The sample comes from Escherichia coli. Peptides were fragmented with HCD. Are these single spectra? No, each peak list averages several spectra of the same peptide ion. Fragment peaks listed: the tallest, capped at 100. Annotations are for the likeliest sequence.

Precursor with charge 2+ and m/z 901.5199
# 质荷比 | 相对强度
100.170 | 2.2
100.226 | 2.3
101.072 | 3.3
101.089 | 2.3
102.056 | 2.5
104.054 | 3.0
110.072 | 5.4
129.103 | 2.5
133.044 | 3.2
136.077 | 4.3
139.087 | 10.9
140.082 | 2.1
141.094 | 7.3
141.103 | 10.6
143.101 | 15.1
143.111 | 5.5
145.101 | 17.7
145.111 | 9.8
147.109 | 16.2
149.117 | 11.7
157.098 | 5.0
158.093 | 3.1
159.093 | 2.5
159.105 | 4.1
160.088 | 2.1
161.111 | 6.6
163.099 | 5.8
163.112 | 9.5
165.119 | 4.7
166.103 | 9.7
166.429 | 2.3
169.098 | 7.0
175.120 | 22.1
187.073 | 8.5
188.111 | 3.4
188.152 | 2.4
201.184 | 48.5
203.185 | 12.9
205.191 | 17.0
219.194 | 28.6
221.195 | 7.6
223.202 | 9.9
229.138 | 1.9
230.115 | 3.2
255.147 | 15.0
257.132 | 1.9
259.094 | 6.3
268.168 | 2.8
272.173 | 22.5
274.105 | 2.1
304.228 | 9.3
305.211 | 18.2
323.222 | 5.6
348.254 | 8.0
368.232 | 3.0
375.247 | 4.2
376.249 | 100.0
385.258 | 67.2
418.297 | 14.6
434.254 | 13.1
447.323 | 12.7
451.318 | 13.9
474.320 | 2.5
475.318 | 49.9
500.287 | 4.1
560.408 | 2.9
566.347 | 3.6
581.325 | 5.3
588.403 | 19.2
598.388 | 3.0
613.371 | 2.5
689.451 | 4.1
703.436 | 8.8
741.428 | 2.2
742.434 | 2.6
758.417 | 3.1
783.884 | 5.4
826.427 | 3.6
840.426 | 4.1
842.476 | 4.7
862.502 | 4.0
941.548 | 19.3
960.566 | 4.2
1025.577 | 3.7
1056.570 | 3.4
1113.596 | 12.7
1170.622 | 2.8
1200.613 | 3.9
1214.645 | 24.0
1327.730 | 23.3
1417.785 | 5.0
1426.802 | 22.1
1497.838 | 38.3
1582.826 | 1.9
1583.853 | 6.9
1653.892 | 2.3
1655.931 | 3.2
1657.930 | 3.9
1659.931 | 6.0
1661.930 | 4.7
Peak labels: 175.120 is y1 +R | 272.173 is y2 +P | 385.258 is y3 +L | 500.287 is y4 +D | 613.371 is y5 +I | 741.428 is y6 +Q | 842.476 is y7 +T | 941.548 is y8 +V | 1056.570 is y9 +D | 1113.596 is y10 +G | 1214.645 is y11 +T | 1327.730 is y12 +I | 1426.802 is y13 +V | 376.249 is b1 +(itraq8)-A | 475.318 is b2 +V | 588.403 is b3 +I | 689.451 is b4 +T | 960.566 is b7 +GDV | 1417.785 is b11 | 158.093 is y1-NH3 | 255.147 is y2-NH3 | 368.232 is y3-NH3 | 348.254 is a1 | 447.323 is a2 | 560.408 is a3 | 230.115 is TQ internal | 274.105 is TGD internal | 101.072 is immonium Q | 305.211 is intact tag
Peptide matches:
1. (itraq8)-AVITGDVTQIDLPR - very high
PTMs: an iTRAQ 8-plex tag on the N-terminus | Chemical formula: C72[13C]7H136N21[15N]O25 | Matched intensity: 48% | Bonds covered: 13 of 13 | Source protein: PhoH-like protein (ybeZ, P0A9K3) | Residues whose order the peaks leave open: none